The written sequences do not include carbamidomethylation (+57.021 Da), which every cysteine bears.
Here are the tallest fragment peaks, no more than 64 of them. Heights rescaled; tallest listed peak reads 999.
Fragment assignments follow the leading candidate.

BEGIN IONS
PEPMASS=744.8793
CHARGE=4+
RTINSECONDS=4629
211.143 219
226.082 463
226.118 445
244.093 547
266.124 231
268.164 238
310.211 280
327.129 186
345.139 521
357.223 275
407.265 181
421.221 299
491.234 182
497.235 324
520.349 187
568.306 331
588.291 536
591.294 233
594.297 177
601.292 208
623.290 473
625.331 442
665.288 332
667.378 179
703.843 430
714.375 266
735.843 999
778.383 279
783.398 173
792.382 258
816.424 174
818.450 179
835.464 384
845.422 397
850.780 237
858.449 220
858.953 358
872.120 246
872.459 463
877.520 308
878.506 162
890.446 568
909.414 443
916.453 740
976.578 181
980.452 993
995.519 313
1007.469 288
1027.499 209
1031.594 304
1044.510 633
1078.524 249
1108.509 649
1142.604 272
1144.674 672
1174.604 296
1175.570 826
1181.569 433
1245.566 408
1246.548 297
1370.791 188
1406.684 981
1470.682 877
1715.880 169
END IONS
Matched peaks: 421.221 is y3; 665.288 is y5; 909.414 is y7; 980.452 is y8; 1108.509 is y9; 1245.566 is y10; 623.290 is y10(2+); 1470.682 is y12; 735.843 is y12(2+); 792.382 is y13(2+); 890.446 is y15(2+); 995.519 is y17(2+); 872.120 is y24(3+); 357.223 is y3-CH4SO; 601.292 is y5-CH4SO; 714.375 is y6-CH4SO; 845.422 is y7-CH4SO; 916.453 is y8-CH4SO; 1044.510 is y9-CH4SO; 1181.569 is y10-CH4SO; 1406.684 is y12-CH4SO; 703.843 is y12-CH4SO(2+); 1715.880 is y15-CH4SO; 858.449 is y15-CH4SO(2+); 244.093 is b3-H2O; 345.139 is b4-H2O; 268.164 is int PAV; 310.211 is int LPV; 407.265 is int PLPV; 491.234 is int PQHQ; 497.235 is int PAVGGD; 520.349 is int PLPVL; 858.953 is y15-CH4SO(2+) isotope; 872.459 is y24(3+) isotope
Proposed sequence: SSSTPAVGGDKPLPVLPQHQAMIEDM[Oxidation]VR (fairly confident, 90%)
Error: +1.2 ppm
Cleavages seen: 11 of 27
Organism: Mytilus edulis
Peptide ends: one end was not made by the enzyme
Stretches of unproven order: S1-T4, P5-K11, P12-L13, P14-V15, P17-Q18, M22-I23, E24-D25, M26-R28

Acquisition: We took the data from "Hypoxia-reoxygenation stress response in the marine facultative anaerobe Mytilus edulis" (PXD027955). In terms of species, the sample is from Mytilus edulis. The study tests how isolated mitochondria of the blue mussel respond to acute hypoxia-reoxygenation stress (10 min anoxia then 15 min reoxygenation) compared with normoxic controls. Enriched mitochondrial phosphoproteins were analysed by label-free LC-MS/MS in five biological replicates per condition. Recorded for this sample: material: digestive gland mitochondria; extract: phosphoprotein enrichment; treatment: hypoxia-reoxygenation (10 min anoxia, 15 min reoxygenation). The proteins underwent trypsin digestion. Which instrument? Q Exactive.